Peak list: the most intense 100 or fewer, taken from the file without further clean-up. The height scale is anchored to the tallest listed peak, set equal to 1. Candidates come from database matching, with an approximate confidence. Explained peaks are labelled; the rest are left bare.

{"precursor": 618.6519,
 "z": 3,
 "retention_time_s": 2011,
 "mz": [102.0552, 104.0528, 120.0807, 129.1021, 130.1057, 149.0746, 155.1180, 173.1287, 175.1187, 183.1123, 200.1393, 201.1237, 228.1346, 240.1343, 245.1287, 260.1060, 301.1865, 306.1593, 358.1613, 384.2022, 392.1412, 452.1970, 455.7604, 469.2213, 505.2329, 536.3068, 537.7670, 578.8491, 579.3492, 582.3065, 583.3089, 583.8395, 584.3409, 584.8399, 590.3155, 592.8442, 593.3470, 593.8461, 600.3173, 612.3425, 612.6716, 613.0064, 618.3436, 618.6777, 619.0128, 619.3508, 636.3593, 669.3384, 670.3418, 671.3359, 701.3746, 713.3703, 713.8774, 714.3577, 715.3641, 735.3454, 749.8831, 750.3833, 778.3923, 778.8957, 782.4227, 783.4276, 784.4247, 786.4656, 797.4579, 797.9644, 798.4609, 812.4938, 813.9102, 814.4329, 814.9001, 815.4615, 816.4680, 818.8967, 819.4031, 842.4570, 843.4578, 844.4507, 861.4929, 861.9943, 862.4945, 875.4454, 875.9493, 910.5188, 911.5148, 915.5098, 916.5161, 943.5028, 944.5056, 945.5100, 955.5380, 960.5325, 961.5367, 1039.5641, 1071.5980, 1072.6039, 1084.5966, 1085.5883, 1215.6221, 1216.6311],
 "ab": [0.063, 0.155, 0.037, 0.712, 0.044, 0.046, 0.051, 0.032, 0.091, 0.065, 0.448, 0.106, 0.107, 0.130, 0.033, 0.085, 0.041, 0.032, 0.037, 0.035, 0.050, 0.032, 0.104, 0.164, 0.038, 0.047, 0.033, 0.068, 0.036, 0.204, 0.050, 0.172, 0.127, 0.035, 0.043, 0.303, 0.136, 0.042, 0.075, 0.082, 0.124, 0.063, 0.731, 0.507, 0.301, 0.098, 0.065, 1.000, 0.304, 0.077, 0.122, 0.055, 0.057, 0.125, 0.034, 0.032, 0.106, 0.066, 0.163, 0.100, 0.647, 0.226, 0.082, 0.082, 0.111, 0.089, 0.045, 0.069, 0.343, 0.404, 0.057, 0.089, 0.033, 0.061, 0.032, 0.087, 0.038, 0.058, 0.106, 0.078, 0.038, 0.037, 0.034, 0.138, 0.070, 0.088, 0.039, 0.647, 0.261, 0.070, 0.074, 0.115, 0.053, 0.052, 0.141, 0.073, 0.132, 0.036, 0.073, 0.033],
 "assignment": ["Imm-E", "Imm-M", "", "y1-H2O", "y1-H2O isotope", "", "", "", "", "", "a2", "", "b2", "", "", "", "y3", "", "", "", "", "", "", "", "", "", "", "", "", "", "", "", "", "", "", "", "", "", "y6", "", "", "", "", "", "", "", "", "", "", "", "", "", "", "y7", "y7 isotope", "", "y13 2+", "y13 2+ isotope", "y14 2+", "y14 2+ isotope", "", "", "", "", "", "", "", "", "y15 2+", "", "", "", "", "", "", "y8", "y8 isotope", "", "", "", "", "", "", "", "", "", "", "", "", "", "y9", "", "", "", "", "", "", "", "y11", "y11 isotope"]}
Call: NIAGPWMELKNPCVGPK
Estimated probability: 99%
Mods: none
Precursor mass error: +0.6 ppm
Intensity explained: 22%
Neutral mass: 1852.934 Da
Order not shown by the fragments: N1-I2, P5-W6, M7-E8, P12-V14, G15-K17
Probable second peptide in the scan: MQVRVSLEKLSLYMR/3 at m/z 618.34, with 175.1187 is y1, 260.1060 is b2, 306.1593 is y2, 469.2213 is y3, 582.3065 is y4, 669.3384 is y5, 701.3746 is b6, 782.4227 is y6, 910.5188 is y7, 943.5028 is b8, 1039.5641 is y8, 1071.5980 is b9

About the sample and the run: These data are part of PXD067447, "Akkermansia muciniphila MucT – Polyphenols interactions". Source organism: Akkermansia muciniphila ATCC BAA-835. The protease used was trypsin. For these measurements the instrument was Orbitrap Exploris 480 and fragmentation was done by HCD.